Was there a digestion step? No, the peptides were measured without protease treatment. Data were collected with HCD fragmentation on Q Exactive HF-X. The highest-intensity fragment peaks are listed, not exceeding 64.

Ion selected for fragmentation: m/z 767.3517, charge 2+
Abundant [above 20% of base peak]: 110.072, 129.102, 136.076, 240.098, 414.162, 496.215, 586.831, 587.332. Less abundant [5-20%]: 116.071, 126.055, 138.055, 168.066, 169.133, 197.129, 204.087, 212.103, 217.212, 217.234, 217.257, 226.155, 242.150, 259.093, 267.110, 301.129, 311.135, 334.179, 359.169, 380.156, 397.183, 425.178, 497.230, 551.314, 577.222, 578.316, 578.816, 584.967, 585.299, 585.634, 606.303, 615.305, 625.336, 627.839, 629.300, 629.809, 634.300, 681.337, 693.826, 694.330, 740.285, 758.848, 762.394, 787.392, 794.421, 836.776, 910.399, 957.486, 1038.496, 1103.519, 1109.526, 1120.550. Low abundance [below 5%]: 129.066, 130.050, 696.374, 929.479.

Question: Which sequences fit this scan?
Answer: [Gln->pyro-Glu]-QQANAKGLYYHEE, 0.99

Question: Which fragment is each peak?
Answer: y3 = 414.16 | y4 = 577.22 | y5 = 740.29 | y7 = 910.40 | y8 = 1038.50 | y9 = 1109.53 | b2 = 240.10 | b3 = 311.14 | b4 = 425.18 | b5 = 496.22 | b7 = 681.34 | b8 = 794.42 | b9 = 957.49 | b10 = 1120.55 | b11²⁺ = 629.30 | b12²⁺ = 693.83 | y1-H2O = 130.05 | y2-H2O = 259.09 | b6-H2O = 606.30 | b10-NH3 = 1103.52 | a2 = 212.10 | a4 = 397.18 | a9 = 929.48 | prec-NH3²⁺ = 758.85 | internal HE = 267.11 | internal YH = 301.13 | internal GLY = 334.18 | imm H = 110.07 | imm Y = 136.08 | b12²⁺ isotope = 694.33

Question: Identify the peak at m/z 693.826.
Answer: The m/z 693.826 peak is b12²⁺, meaning the first 12 residues (QQANAKGLYYHE), charge 2+.

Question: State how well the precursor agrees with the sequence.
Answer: With a calculated m/z of 767.3521, the error comes to -0.5 ppm.

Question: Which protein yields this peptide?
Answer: Uncharacterized protein (HERILL_LOCUS118, A0A7R8U9L6), residues 166 to 178.